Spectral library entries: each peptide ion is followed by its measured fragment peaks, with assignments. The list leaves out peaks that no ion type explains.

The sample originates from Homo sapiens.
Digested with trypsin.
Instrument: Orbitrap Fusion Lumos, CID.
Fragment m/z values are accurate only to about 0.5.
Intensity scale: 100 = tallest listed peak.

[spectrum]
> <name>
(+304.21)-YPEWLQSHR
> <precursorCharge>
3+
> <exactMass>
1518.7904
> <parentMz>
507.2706
527.30  100 = y4
694.26  94 = b3
501.66  75 = precursor-H2O³⁺
414.00  73 = y6²⁺
399.35  42 = y3
468.31  40 = b1
880.37  39 = b4
640.32  39 = y5
695.31  39 = b3 M+1
673.42  32 = b8²⁺
528.32  28 = y4 M+1
159.02  18 = immonium W
881.29  17 = b4 M+1
826.43  16 = y6
320.78  15 = y5²⁺
469.49  14 = b1 M+1
641.41  11 = y5 M+1
827.26  9 = y6 M+1
400.34  9 = y3 M+1
Chance of being right: 99%